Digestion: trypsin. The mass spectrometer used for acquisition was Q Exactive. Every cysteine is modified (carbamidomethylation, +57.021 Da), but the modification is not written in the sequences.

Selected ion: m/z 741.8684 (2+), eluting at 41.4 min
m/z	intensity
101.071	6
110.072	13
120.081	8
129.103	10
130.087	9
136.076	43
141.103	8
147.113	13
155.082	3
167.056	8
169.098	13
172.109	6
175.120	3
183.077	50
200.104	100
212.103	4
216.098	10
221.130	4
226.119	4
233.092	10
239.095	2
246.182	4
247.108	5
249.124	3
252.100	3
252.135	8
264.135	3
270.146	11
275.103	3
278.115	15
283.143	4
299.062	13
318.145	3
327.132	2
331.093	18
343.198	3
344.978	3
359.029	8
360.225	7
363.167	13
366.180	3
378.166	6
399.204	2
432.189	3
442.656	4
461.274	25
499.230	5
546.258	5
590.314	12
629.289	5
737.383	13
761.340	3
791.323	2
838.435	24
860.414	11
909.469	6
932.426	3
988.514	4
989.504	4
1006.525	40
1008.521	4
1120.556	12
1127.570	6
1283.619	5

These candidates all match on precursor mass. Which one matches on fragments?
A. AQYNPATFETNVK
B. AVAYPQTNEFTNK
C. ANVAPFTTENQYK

Answer: A
Match counts for b and y ions: 13 for A, 1 for B and 1 for C.

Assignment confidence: 0.99
Fragment ions:
| m/z | ion |
|---|---|
| 101.071 | immonium Q |
| 120.081 | immonium F |
| 129.103 | y(1)-H2O |
| 130.087 | y(1)-NH3 |
| 136.076 | immonium Y |
| 141.103 | int. PA-CO |
| 147.113 | y(1) |
| 169.098 | int. PA |
| 172.109 | a(2) |
| 183.077 | b(2)-NH3 |
| 200.104 | b(2) |
| 212.103 | int. NP |
| 216.098 | int. TN |
| 221.130 | int. TF-CO |
| 246.182 | y(2) |
| 249.124 | int. TF |
| 252.135 | int. PAT-H2O |
| 270.146 | int. PAT |
| 278.115 | int. YN |
| 283.143 | int. NPA |
| 343.198 | y(3)-NH3 |
| 360.225 | y(3) |
| 363.167 | b(3) |
| 378.166 | int. TFE |
| 461.274 | y(4) |
| 546.258 | int. PATFE |
| 590.314 | y(5) |
| 737.383 | y(6) |
| 838.435 | y(7) |
| 909.469 | y(8) |
| 988.514 | y(9)-H2O |
| 989.504 | y(9)-NH3 |
| 1006.525 | y(9) |
| 1120.556 | y(10) |
| 1283.619 | y(11) |